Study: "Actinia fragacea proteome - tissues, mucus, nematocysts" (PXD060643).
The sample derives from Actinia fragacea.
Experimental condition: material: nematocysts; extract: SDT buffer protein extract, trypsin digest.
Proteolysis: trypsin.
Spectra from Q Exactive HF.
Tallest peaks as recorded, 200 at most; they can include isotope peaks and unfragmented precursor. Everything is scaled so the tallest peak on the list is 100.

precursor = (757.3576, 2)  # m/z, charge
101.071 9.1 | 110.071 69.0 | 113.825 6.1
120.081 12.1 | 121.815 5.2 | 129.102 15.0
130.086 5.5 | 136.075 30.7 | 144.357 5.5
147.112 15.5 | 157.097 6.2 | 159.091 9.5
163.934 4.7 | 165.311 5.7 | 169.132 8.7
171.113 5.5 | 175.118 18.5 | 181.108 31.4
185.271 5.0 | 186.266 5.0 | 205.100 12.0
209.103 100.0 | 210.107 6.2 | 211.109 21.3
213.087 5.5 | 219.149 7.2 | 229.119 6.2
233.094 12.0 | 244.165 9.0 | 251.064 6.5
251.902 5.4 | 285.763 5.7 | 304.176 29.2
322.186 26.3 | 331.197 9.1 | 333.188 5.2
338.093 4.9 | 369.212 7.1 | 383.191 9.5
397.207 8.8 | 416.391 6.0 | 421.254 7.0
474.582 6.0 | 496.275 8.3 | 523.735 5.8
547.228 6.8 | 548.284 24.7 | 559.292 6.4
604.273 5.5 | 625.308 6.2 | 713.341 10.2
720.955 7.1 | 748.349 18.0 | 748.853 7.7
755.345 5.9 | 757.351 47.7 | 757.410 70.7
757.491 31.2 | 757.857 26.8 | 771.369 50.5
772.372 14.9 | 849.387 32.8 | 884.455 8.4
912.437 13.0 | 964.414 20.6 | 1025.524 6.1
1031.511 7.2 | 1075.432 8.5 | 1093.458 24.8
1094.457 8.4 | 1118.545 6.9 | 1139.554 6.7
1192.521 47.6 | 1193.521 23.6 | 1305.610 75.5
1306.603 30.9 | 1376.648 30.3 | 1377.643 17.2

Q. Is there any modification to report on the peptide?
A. No reportable modification.

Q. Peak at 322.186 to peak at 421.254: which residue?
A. The separation is 99.068, consistent with valine (V) at residue mass 99.068.

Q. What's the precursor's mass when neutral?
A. 1512.701 Da, from (m/z − 1.00728) × 2.

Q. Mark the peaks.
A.
y1 +R	175.118
y4 +LME	548.284
y6 +WD	849.387
y7 +D	964.414
y8 +E	1093.458
y8^2+	547.228
y9 +V	1192.521
y10 +I	1305.610
y11 +A	1376.648
b2 +HA	209.103
b3 +I	322.186
b4 +V	421.254
b3-H2O	304.176
a2	181.108
p-H2O^2+	748.349
p^2+	757.351
int. VE-H2O	211.109
int. VE	229.119
Imm-H	110.071
Imm-W	159.091
b2 iso1	210.107
p-H2O^2+ iso1	748.853
p^2+ iso1	757.857
y8 iso1	1094.457
y9 iso1	1193.521
y10 iso1	1306.603
y11 iso1	1377.643

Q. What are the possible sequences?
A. {"HAIVEDWDLMER": "99%"}

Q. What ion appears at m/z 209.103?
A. That's b2 at m/z 209.103, in other words the first 2 residues (HA), charge 1+.